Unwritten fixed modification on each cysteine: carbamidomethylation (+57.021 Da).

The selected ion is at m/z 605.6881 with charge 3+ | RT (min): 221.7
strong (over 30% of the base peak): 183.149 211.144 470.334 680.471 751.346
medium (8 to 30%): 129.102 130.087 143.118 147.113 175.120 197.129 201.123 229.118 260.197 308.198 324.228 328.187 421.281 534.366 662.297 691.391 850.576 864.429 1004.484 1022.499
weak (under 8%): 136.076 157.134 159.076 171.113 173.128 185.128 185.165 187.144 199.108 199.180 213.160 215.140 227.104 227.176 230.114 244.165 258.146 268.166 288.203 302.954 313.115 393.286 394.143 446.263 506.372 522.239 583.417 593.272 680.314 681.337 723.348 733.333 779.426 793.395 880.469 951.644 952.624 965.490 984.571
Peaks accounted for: 147.113 = y1 +K | 260.197 = y2 +I | 187.144 = y3++ +L | 470.334 = y4 +P | 583.417 = y5 +L | 680.471 = y6 +P | 850.576 = y8 +GI | 522.239 = b4 | 593.272 = b5 +A | 680.314 = b6 +S | 751.346 = b7 +A | 864.429 = b8 +L | 1022.499 = b10 +TG | 129.102 = y1-H2O | 130.087 = y1-NH3 | 662.297 = b6-H2O | 733.333 = b7-H2O | 1004.484 = b10-H2O | 723.348 = a7 | 143.118 = internal GI-CO | 157.134 = internal AL-CO | 159.076 = internal AS | 171.113 = internal GI | 183.149 = internal IP-CO | 185.128 = internal AL | 197.129 = internal LT-H2O | 199.180 = internal LI-CO | 211.144 = internal IP | 215.140 = internal LT | 227.176 = internal LI | 230.114 = internal ASA | 268.166 = internal GIP | 308.198 = internal PLP | 324.228 = internal IPL | 394.143 = internal FMD | 421.281 = internal IPLP | 534.366 = internal PLPLI
Peptide call: KFMDASALTGIPLPLIK
ID confidence: secure
Chemical formula: C85H143N19O22S | Calculated mass: 1814.0376 Da | Error: +2.7 ppm | From protein: Cyclin-dependent kinase 2 (CDK2, P24941) | Location: 89-105 | Neutral mass: 1814.042 Da | Residues whose order the peaks leave open: K1-D4

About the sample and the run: Source species: Homo sapiens. Sample details: material: cell line; strain: OVCAR5. Proteins were cut into peptides with trypsin. Fragmentation method: HCD.